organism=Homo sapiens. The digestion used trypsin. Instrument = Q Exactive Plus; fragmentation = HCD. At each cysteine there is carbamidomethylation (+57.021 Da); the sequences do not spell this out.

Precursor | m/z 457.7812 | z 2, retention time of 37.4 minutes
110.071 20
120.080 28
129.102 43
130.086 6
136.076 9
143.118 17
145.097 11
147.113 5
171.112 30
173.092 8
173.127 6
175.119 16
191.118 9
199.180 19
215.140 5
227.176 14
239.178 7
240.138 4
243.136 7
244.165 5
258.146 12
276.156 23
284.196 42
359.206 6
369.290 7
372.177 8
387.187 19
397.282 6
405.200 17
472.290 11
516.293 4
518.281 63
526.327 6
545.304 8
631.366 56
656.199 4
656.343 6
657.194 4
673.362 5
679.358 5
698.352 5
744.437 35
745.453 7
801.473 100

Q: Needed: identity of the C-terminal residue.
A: It is lysine (K).

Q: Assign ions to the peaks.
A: {"147.113": "y1 +K", "276.156": "y2 +E", "405.200": "y3 +E", "518.281": "y4 +L", "631.366": "y5 +I", "801.473": "y7 +GL", "171.112": "b2 +LG", "284.196": "b3 +L", "397.282": "b4 +I", "129.102": "y1-18", "130.086": "y1-17", "258.146": "y2-18", "387.187": "y3-18", "143.118": "a2", "199.180": "int. LI-28", "215.140": "int. LE-28", "227.176": "int. LI", "243.136": "int. LE", "372.177": "int. LEE"}

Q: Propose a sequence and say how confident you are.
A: LGLILEEK 99%

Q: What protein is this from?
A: A-kinase anchor protein 9 (AKAP9, Q99996), residues 516 to 523.

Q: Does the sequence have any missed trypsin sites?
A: No site was missed.